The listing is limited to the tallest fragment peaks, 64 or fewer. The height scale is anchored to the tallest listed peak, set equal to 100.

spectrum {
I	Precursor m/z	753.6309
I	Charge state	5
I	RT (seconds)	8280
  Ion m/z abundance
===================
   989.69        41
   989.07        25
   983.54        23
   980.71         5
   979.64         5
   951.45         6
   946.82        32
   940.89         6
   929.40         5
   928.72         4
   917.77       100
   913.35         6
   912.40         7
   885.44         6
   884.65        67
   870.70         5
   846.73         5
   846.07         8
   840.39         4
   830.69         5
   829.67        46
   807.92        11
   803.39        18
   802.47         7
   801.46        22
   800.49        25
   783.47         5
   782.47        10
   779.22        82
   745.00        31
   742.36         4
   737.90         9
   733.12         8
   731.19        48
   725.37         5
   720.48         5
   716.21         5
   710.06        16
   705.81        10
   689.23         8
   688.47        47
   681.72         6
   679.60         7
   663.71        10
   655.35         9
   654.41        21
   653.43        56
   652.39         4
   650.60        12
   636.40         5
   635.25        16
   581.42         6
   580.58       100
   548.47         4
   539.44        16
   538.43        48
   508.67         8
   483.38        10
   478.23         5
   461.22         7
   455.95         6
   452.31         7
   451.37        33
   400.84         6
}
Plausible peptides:
1. [TMTpro]-K[TMTpro]VEPPFK[TMTpro]PLLQSEEDVSQFDSK[TMTpro] (prob. 99%)
Mods: a TMTpro tag on the N-terminus, a TMTpro tag on K1, a TMTpro tag on K7 and a TMTpro tag on K22 | Error: -0.2 ppm | Share of listed intensity explained: 34% | Bond coverage: 8 of 21 | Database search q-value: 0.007 | Species: Homo sapiens
Interpreted peaks:
- 451.37: y1
- 452.31: y1 isotope
- 483.38: b3^2+
- 538.43: y2
- 539.44: y2 isotope
- 580.58: b5^2+
- 653.43: y3
- 654.41: y3 isotope
- 731.19: b11^3+
- 782.47: y4-H2O
- 800.49: y4
- 846.07: b14^3+
- 989.07: b18^3+

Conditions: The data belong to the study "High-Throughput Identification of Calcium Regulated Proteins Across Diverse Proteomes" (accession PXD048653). The origin of the sample is Homo sapiens. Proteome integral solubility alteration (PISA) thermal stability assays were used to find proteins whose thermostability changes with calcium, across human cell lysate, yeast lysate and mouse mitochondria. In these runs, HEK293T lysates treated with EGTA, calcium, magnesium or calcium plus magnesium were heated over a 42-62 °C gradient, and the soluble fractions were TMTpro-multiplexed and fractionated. The digestion used trypsin. Measured on Orbitrap Eclipse (CID). Fragment m/z values are accurate only to about 0.5.